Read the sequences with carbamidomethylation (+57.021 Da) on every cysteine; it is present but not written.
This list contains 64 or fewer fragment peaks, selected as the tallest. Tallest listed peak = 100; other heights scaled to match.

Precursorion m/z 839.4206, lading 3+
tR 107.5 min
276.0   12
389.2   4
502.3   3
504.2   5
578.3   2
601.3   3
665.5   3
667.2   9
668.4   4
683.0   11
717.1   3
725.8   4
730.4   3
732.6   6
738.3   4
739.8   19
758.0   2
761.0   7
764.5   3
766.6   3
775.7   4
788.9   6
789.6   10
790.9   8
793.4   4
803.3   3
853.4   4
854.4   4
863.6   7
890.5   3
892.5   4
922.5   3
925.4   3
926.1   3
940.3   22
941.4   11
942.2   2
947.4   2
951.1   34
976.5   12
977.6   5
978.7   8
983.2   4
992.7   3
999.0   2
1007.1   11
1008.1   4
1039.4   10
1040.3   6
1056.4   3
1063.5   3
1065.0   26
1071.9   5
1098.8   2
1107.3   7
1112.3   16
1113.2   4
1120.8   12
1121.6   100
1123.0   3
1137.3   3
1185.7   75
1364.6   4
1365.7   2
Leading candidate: MLLYKDVISGDELVSDAYDLKE (prob. 99%)
PTMs: none; Molecular formula: C112H178N24O39S; Calculated monoisotopic mass: 2515.2404 Da; Share of listed intensity explained: 31%; Backbone bonds with an ion: 11 of 21; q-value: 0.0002; Protein: Translationally-controlled tumor protein homolog (p23fy, Q10344); Location: 1-22; Taxon: Schizosaccharomyces pombe
Fragment ions: 940.3: y8 | 739.8: b13²⁺ | 1112.3: b20-H2O²⁺ | 976.5: b8 | 276.0: y2 | 683.0: b12²⁺ | 941.4: y8+i | 1007.1: b18²⁺ | 1039.4: y9 | 667.2: y5 | 788.9: b14²⁺ | 1040.3: y9+i | 504.2: y4 | 977.6: b8+i | 738.3: y6 | 853.4: y7 | 668.4: y5+i | 389.2: y3 | 1364.6: b12 | 1063.5: b9 | 1365.7: b12+i

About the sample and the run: The sample derives from Schizosaccharomyces pombe OY26. The sample: strain: oy26; material: whole cell lysate; extract: in-gel digest with GluC. Proteolytic enzyme: Glu-C. Which instrument and fragmentation? LTQ Orbitrap Elite and CID. Fragment tolerance: 0.5 m/z.